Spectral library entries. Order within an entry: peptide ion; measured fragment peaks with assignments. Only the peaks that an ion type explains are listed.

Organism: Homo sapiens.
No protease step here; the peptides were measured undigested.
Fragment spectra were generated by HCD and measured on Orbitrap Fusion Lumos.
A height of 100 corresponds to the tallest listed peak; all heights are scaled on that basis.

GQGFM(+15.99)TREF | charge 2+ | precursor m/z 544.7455
120.08 -- 24 = imm F
166.09 -- 16 = y1
169.06 -- 34 = b2-NH3
186.09 -- 39 = b2
243.11 -- 12 = b3
552.28 -- 27 = y4
635.31 -- 13 = y5-CH4SO
699.31 -- 32 = y5
839.41 -- 62 = y7-CH4SO
846.38 -- 14 = y6
903.40 -- 100 = y7
How sure: near certain, 99%

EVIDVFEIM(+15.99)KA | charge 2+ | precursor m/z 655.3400
120.08 -- 14 = imm F
201.12 -- 100 = a2
211.11 -- 18 = b2-H2O
218.15 -- 20 = y2
229.12 -- 80 = b2
276.14 -- 17 = int M(+15.99)K
277.12 -- 10 = int FE
324.19 -- 12 = b3-H2O
328.19 -- 9 = int VID
365.19 -- 39 = y3
389.22 -- 8 = int IM(+15.99)K
439.22 -- 33 = b4-H2O
457.23 -- 14 = b4
478.27 -- 23 = y4
491.21 -- 12 = int DVFE
537.24 -- 11 = int FEIM(+15.99)
538.29 -- 8 = b5-H2O
607.31 -- 21 = y5
690.38 -- 26 = y6-CH4SO
754.38 -- 68 = y6
789.45 -- 10 = y7-CH4SO
853.45 -- 28 = y7
904.48 -- 32 = y8-CH4SO
968.48 -- 58 = y8
1017.56 -- 26 = y9-CH4SO
1081.56 -- 31 = y9
How sure: near certain, 99%

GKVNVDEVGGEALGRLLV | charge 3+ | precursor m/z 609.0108
118.09 -- 11 = y1
186.12 -- 12 = b2
187.07 -- 11 = int GE
231.17 -- 12 = y2
244.09 -- 12 = int GGE
557.38 -- 100 = y5
603.33 -- 21 = parent-NH3^3
670.46 -- 69 = y6
741.39 -- 25 = b15^2
741.50 -- 51 = y7
742.37 -- 36 = b7
797.93 -- 24 = b16^2
841.44 -- 22 = b8
955.48 -- 16 = b10
984.58 -- 29 = y10
1084.53 -- 16 = b11
1155.56 -- 21 = b12
How sure: near certain, 99%

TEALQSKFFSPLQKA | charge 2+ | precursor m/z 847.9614
120.08 -- 39 = imm F
201.12 -- 20 = y2-NH3
203.10 -- 18 = a2
218.15 -- 61 = y2
231.10 -- 58 = b2
302.13 -- 100 = b3
328.20 -- 21 = y3-H2O
329.18 -- 26 = y3-NH3
339.20 -- 30 = int PLQ
346.21 -- 20 = y3
415.22 -- 28 = b4
467.30 -- 17 = int PLQK
556.35 -- 46 = y5
643.38 -- 20 = y6
790.45 -- 19 = y7
937.52 -- 18 = y8
1052.54 -- 27 = b9
1065.61 -- 23 = y9
1121.56 -- 19 = b10-H2O
1139.58 -- 40 = b10
1152.64 -- 53 = y10
1263.67 -- 20 = y11-NH3
1280.70 -- 27 = y11
1477.77 -- 20 = b13
How sure: near certain, 99%

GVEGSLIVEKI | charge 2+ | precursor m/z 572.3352
129.10 -- 100 = a2
132.10 -- 8 = y1
157.10 -- 31 = b2
258.14 -- 7 = a3
260.20 -- 24 = y2
357.21 -- 6 = int VEK
371.23 -- 13 = y3-H2O
389.24 -- 14 = y3
470.30 -- 8 = y4-H2O
488.31 -- 33 = y4
601.39 -- 18 = y5
714.48 -- 8 = y6
801.51 -- 8 = y7
858.53 -- 41 = y8
969.56 -- 16 = y9-H2O
987.57 -- 57 = y9
How sure: near certain, 99%